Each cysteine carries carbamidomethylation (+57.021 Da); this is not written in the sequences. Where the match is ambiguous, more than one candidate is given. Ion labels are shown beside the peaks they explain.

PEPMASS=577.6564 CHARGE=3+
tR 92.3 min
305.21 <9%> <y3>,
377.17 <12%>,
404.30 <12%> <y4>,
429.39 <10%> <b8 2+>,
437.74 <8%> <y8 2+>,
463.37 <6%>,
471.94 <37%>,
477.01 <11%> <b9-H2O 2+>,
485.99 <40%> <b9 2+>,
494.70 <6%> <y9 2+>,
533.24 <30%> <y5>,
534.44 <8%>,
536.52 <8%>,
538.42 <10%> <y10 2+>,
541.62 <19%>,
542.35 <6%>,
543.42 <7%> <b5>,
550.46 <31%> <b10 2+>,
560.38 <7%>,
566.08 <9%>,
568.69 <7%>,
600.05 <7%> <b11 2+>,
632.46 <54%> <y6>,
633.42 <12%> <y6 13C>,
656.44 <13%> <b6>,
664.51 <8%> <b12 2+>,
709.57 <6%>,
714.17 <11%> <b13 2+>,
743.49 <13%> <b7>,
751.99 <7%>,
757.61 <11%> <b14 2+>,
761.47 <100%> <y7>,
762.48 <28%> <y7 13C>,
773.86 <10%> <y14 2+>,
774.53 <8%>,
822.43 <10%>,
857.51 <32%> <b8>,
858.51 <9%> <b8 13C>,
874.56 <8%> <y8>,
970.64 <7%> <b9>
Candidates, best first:
1) ALKETLSNIEVEVSAK (secure)
Formula: C75H131N19O27 | Precursor mass error: +0.7 ppm | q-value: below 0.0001 | Protein: Large ribosomal subunit protein bL9 (rplI, A6QD54) | Protein positions: 67-82 | Protein's organism: Staphylococcus aureus | Residues the ladder does not order: A1-L2, K3-T5, A15-K16

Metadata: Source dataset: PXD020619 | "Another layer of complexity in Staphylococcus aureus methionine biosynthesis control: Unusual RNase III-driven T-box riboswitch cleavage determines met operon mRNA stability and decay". Origin (species): Staphylococcus aureus subsp. aureus str. Newman. enzyme=trypsin. Precursor fragmentation: CID. Fragment m/z values are accurate only to about 0.5.